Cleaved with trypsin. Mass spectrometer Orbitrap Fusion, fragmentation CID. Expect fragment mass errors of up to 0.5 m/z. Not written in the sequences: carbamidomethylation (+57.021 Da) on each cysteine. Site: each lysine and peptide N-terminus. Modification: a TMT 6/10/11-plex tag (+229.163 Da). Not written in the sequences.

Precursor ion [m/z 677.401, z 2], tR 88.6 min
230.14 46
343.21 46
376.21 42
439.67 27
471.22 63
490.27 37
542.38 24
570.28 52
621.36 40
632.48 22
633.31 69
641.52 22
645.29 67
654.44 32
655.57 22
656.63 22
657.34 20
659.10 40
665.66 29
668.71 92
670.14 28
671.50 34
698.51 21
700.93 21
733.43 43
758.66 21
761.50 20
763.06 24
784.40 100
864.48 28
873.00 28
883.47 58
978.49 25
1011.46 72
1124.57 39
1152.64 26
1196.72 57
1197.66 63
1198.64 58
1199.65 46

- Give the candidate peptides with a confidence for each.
  LQVYMNK
Conf.: very strong

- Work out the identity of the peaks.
  * 376.21 = y1
* 490.27 = y2
* 621.36 = y3
* 784.40 = y4
* 883.47 = y5
* 1011.46 = y6
* 343.21 = b1
* 471.22 = b2
* 570.28 = b3
* 733.43 = b4
* 864.48 = b5
* 978.49 = b6
* 542.38 = a3
* 668.71 = precursor-H2O^2

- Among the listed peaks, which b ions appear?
  b1, b2, b3, b4, b5 and b6.

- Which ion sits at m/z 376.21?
  mz=376.21; ion=y1; description=the last residue (K), charge 1+